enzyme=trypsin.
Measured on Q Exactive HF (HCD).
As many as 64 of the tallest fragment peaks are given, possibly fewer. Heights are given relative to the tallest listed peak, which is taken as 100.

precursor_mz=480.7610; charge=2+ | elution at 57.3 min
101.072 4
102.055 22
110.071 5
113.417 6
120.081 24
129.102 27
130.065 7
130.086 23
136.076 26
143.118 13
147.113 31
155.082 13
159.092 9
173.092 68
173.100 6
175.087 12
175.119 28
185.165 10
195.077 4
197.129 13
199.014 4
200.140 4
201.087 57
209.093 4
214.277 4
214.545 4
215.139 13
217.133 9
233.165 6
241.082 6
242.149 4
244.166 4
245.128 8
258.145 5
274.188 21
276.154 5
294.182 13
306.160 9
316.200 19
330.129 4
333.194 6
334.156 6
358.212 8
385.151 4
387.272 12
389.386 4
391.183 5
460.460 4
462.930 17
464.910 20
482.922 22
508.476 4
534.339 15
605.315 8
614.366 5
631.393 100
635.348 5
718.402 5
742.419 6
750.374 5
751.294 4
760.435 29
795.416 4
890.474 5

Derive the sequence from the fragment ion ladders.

The uncharged mass of the precursor at m/z 480.7610 (2+) is 959.507 Da.

Stepping through the y ions from the C-terminus, beginning from water plus a proton (19.018):
y1 175.119: +156.101 = R
y2 274.188: +99.069 = V
y3 387.272: +113.084 = L/I
y4 534.339: +147.067 = F
y5 631.393: +97.054 = P
y6 760.435: +129.042 = E
Going from the last y ion to the whole peptide (MH+): 200.08 = a gap that fits A + E (order open)

b series | from N-terminus | start H+ (1.007):
b2 201.087: +200.080 = a gap that fits A + E (order open)
b3 330.129: +129.042 = E

Reading, N- to C-terminus: <gap 200.080>EPFLVR (unresolved stretches are given as masses). Mass does not tell L from I, so L stands for either.

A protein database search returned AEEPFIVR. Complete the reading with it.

AE accounts for the 200.080 gap (calc. 200.080).
Whole peptide: calculated 959.508 Da, measured 959.507.

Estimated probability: 99%
Ions assigned:
631.393 → y5
173.092 → a2
201.087 → b2
760.435 → y6
175.119 → y1
120.081 → imm F
102.055 → imm E
274.188 → y2
316.200 → y5++
534.339 → y4
387.272 → y3
217.133 → internal PF-CO
245.128 → internal PF
358.212 → internal PFI
742.419 → y6-H2O
614.366 → y5-NH3
330.129 → b3